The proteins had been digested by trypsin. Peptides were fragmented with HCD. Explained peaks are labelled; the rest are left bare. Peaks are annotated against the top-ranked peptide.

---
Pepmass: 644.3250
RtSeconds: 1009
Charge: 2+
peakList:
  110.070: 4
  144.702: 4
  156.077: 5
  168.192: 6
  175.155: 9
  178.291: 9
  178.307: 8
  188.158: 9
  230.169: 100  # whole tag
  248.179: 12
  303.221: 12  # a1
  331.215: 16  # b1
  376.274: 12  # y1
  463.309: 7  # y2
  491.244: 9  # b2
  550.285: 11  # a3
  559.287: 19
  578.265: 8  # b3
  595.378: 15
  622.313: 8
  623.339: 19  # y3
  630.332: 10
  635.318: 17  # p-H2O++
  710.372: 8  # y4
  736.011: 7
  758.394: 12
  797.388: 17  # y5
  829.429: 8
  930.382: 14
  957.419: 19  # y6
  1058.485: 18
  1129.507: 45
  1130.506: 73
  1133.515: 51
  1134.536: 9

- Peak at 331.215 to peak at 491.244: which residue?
  That is a gap of 160.029, so it matches cysteine (C) with carbamidomethylation (residue mass 160.031).

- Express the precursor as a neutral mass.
  Mass (neutral) 1286.635 Da, computed as (m/z − 1.00728) × 2.

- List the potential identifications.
  [+229.1629]-TC[+57.0215]SSC[+57.0215]SK[+229.1629]
How sure: 0.99

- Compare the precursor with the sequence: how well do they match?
  Since the calculated m/z is 644.3255, the error works out to -0.8 ppm.

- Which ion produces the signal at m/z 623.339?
  At m/z 623.339: y3, corresponding to the last 3 residues (CSK), charge 1+.